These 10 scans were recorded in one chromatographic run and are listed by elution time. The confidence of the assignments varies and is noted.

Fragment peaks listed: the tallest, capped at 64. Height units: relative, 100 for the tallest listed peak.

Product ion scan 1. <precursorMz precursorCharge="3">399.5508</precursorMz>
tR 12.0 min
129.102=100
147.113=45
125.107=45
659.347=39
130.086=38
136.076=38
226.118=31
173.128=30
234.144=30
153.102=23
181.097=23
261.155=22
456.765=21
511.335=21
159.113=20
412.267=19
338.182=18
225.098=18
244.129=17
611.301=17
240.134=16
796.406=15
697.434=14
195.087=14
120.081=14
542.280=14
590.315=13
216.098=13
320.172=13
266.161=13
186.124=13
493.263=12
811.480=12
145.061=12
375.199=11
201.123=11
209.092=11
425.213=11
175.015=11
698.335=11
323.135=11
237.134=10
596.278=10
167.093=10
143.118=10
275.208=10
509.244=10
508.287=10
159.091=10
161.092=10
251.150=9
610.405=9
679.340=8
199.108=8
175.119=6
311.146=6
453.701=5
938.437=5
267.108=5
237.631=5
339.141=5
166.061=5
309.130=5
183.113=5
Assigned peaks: 147.113: y1 +K, 261.155: y2 +N, 375.199: y3 +N, 659.347: y6 +GNI, 796.406: y7 +H, 542.280: y10²⁺ +SSI, 201.123: b2 +LS, 129.102: y1-H2O, 130.086: y1-NH3, 244.129: y2-NH3, 183.113: b2-H2O, 173.128: a2, 309.130: int(HGN), 320.172: int(SIH-H2O), 338.182: int(SIH), 425.213: int(SSIH)
Proposed peptide: LSSIHGNINNK
Confidence in the match: 0.99
Could also be: none
Protein: ATP-dependent helicase FUN30 (FUN30, P31380) | Order not fixed by the main ion series: S3-I4, G6-I8

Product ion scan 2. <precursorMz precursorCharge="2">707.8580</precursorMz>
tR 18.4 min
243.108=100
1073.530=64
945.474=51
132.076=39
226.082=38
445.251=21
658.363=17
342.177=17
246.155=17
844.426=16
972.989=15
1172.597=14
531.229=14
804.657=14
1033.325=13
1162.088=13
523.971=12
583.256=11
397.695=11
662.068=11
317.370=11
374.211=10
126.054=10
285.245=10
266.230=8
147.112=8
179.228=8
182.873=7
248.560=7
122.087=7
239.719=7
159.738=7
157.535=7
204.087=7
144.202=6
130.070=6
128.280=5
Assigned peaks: none
Proposed peptide: no reliable match

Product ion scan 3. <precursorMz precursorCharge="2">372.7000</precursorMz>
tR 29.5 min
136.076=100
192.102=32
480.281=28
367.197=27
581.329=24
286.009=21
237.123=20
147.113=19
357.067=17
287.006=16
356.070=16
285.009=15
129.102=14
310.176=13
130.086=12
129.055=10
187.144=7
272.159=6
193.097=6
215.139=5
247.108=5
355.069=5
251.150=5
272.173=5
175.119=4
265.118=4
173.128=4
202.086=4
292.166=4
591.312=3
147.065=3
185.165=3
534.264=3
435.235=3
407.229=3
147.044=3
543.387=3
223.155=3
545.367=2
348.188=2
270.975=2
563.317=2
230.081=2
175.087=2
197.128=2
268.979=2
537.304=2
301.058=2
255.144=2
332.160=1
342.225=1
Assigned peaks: none
Proposed peptide: no reliable match

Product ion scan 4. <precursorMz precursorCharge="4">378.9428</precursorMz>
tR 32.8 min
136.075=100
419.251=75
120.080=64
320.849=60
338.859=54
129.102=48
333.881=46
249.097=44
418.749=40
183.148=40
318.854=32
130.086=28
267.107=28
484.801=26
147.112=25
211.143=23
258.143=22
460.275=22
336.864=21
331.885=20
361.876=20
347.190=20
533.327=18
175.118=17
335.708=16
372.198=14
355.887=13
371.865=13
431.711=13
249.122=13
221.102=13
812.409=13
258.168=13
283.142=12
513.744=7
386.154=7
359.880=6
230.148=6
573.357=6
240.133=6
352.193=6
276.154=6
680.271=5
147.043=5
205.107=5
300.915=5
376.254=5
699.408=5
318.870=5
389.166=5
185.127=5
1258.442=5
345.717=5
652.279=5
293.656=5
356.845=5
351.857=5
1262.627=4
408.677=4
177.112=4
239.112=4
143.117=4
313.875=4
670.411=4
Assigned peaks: 147.112: y1 +K, 276.154: y2 +E, 347.190: y3 +A, 460.275: y4 +L, 573.357: y5 +L, 670.411: y6 +P, 335.708: y6²⁺, 129.102: y1-H2O, 130.086: y1-NH3, 258.143: y2-H2O, 283.142: a2, 120.080: imm F, 136.075: imm Y
Proposed peptide: YFEHEHPLLAEK
Confidence in the match: 0.99
Could also be: none
Protein: RHO1 GDP-GTP exchange protein 2 (ROM2, P51862) | Order not fixed by the main ion series: Y1-H6

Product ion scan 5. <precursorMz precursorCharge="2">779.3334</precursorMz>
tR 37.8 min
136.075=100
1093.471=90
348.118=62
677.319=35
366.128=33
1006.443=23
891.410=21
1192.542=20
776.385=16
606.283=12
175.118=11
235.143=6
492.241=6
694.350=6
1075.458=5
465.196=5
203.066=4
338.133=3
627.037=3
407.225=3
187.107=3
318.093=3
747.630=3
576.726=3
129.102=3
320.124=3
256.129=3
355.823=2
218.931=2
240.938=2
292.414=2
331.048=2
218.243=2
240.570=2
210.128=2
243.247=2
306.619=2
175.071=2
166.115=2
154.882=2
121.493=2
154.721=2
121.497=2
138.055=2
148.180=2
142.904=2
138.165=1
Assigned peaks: 175.118: y1 +R, 492.241: y4 +STE, 606.283: y5 +N, 677.319: y6 +A, 776.385: y7 +V, 891.410: y8 +D, 1006.443: y9 +D, 1093.471: y10 +S, 1192.542: y11 +V, 203.066: b2 +DS, 366.128: b3 +Y, 465.196: b4 +V, 1075.458: y10-H2O, 348.118: b3-H2O, 175.071: a2, 338.133: a3, 187.107: int(VS), 318.093: int(SDD), 136.075: imm Y
Proposed peptide: DSYVSDDVANSTER
Confidence in the match: 0.90
Could also be: none
Protein: Peptide transporter PTR2 (PTR2, P32901) | Order not fixed by the main ion series: D1-S2, S11-E13

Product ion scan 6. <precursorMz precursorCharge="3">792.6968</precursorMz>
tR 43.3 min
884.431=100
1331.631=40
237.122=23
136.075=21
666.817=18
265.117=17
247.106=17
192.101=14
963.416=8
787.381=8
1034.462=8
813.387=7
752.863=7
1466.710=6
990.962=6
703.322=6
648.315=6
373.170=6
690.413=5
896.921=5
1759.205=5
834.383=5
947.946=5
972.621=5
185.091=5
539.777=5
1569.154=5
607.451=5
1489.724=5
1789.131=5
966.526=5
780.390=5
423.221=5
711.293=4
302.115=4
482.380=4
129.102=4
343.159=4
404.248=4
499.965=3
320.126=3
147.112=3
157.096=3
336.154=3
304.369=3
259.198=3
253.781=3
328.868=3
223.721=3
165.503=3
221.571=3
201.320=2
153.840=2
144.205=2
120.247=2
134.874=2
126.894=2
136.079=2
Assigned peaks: 147.112: y1 +K, 404.248: y3 +KE, 648.315: y5 +DE, 834.383: y7 +AD, 963.416: y8 +E, 1034.462: y9 +A, 1331.631: y12 +PSL, 896.921: y17²⁺, 990.962: y19²⁺ +ST, 265.117: b2 +YT, 129.102: y1-H2O, 373.170: y6-H2O²⁺, 247.106: b2-H2O, 237.122: a2, 302.115: int(TMS-H2O), 320.126: int(TMS), 136.075: imm Y
Proposed peptide: YTMSTTSTTAPSLAEADDEKEK
Confidence in the match: 0.90
Could also be: none
Protein: Chitin synthase 2 (CHS2, P14180) | Order not fixed by the main ion series: Y1-T2, S4-T5, T6-A10, P11-L13, A16-D17, D18-E19, K20-E21

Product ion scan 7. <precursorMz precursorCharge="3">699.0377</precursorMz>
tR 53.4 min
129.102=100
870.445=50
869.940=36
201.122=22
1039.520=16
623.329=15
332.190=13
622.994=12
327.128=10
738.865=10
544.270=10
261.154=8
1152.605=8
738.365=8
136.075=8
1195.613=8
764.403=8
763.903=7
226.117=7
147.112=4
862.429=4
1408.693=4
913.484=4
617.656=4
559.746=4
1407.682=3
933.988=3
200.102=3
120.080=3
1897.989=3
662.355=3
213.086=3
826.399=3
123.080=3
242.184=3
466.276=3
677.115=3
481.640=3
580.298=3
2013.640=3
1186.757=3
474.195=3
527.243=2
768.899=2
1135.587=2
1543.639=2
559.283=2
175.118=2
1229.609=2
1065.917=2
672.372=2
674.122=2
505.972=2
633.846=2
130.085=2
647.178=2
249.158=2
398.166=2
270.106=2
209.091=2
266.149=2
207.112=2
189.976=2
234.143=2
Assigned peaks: 147.112: y1 +K, 261.154: y2 +N, 332.190: y3 +A, 544.270: y5 +PD, 826.399: y8 +PGQ, 1039.520: y10 +GR, 1152.605: y11 +I, 763.903: y14²⁺ +NFL, 869.940: y16²⁺ +PD, 580.298: y16³⁺, 933.988: y17²⁺ +K, 622.994: y17³⁺, 129.102: y1-H2O, 130.085: y1-NH3, 527.243: y5-NH3, 1135.587: y11-NH3, 201.122: a2, 327.128: int(PDN), 398.166: int(GQPD), 474.195: int(PDNF), 120.080: imm F, 623.329: y17³⁺ M+1, 764.403: y14²⁺ M+1, 870.445: y16²⁺ M+1
Proposed peptide: DIKPDNFLIGRPGQPDANK
Confidence in the match: 0.99
Could also be: none
Protein: Casein kinase I homolog 2 (YCK2, P23292) | Order not fixed by the main ion series: D1-I2, P4-D5, N6-L8, G10-R11, P12-Q14, P15-D16

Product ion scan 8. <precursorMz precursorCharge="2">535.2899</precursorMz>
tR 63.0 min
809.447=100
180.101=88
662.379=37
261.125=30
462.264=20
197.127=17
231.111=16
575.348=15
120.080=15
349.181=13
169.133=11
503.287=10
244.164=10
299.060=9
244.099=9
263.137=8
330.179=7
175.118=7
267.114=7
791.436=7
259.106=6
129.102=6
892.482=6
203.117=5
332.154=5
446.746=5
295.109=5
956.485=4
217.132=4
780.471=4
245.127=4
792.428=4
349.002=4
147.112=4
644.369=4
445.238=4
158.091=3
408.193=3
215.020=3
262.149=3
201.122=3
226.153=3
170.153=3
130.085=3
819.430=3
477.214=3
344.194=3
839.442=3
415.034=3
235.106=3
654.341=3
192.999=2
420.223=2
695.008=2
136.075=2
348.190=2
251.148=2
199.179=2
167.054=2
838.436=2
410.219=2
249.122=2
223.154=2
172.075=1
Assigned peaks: 175.118: y1 +R, 262.149: y2 +S, 349.181: y3 +S, 462.264: y4 +I, 575.348: y5 +I, 662.379: y6 +S, 809.447: y7 +F, 956.485: y8 +M[Oxidation], 261.125: b2 +LM[Oxidation], 408.193: b3 +F, 158.091: y1-NH3, 332.154: y3-NH3, 445.238: y4-NH3, 644.369: y6-H2O, 791.436: y7-H2O, 792.428: y7-NH3, 892.482: y8-CH4SO, 197.127: b2-CH4SO, 344.194: b3-CH4SO, 477.214: b4-H2O, 503.287: precursor-CH4SO²⁺, 201.122: int(SI), 235.106: int(FS), 267.114: int(M[Oxidation]F-CO), 295.109: int(M[Oxidation]F), 330.179: int(FSI-H2O), 348.190: int(FSI), 120.080: imm F
Proposed peptide: LM[Oxidation]FSIISSR
Confidence in the match: 0.99
Could also be: none
Protein: Dolichyl-diphosphooligosaccharide--protein glycosyltransferase subunit 3 (OST3, P48439) | Order not fixed by the main ion series: none

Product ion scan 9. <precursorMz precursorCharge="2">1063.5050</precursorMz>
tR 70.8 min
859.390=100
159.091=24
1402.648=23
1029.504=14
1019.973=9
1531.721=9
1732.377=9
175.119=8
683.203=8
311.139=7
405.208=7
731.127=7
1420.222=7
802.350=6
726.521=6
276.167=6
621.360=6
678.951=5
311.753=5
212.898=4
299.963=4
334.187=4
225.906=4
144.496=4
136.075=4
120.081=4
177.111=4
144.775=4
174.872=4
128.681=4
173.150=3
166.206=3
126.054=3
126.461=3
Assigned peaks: 175.119: y1 +R, 276.167: y2 +T, 405.208: y3 +E, 859.390: y8, 1029.504: y10 +GI, 1402.648: y14, 311.139: b2 +FY, 1531.721: b14-H2O, 120.081: imm F, 136.075: imm Y, 159.091: imm W
Proposed peptide: FYWVQGNTTGIPNAGDETR
Confidence in the match: 0.90
Could also be: none
Protein: Protein SUR7 (SUR7, P54003) | Order not fixed by the main ion series: F1-Y2, W3-Q5, G6-T9, G10-I11, P12-D16

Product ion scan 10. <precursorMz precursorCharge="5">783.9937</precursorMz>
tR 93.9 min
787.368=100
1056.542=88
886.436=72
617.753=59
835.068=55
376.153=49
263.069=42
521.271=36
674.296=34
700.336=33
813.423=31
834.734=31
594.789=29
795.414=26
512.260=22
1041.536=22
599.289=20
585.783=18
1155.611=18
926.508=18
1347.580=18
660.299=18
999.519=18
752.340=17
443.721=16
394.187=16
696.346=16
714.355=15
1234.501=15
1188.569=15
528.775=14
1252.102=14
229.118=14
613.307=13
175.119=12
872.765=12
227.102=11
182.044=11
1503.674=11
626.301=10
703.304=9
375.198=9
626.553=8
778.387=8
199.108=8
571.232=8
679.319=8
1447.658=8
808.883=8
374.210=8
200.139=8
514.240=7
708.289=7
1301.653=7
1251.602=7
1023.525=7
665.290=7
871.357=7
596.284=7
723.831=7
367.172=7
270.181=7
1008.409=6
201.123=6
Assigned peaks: 175.119: y1 +R, 375.198: y3 +AE, 512.260: y4 +H, 599.289: y5 +S, 700.336: y6 +T, 787.368: y7 +S, 394.187: y7²⁺, 886.436: y8 +V, 443.721: y8²⁺, 999.519: y9 +L, 1056.542: y10 +G, 528.775: y10²⁺, 1155.611: y11 +V, 1251.602: y23²⁺, 834.734: y23³⁺, 367.172: b3 +QTH, 514.240: b4 +F, 613.307: b5 +V, 714.355: b6 +T, 813.423: b7 +V, 926.508: b8 +L, 1041.536: b9 +D, 521.271: b9²⁺, 1188.569: b10 +M[Oxidation], 594.789: b10²⁺, 1301.653: b11 +L, 596.284: b5-NH3, 696.346: b6-H2O, 795.414: b7-H2O, 1023.525: b9-H2O, 585.783: b10-H2O²⁺, 199.108: int(PE-CO), 201.123: int(VT), 227.102: int(PE), 229.118: int(LD), 263.069: int(DM[Oxidation]), 270.181: int(LVG), 374.210: int(M[Oxidation]LL), 376.153: int(LDM[Oxidation]), 571.232: int(PEGATD), 835.068: y23³⁺ M+1, 1252.102: y23²⁺ M+1
Proposed peptide: QTHFVTVLDM[Oxidation]LLPEGATDHYFTDLVGLVSTSHAER
Confidence in the match: 0.98
Could also be: none
Protein: Dolichyl-diphosphooligosaccharide--protein glycosyltransferase subunit 1 (OST1, P41543) | Order not fixed by the main ion series: Q1-H3, P13-L24, A33-E34

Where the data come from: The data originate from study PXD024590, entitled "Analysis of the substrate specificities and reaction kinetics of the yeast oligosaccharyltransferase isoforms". The specimen is from Saccharomyces cerevisiae. The sample: strain: BY4742 derivative; material: purified oligosaccharyltransferase complex; genotype: OST3 complex only (ost6 deletion, OST3 overexpression, OST4-1D4 tag); extract: tryptic peptides, EndoH deglycosylated. Peptides were produced with trypsin as the protease. The measurements used Q Exactive as the mass spectrometer and HCD for fragmentation.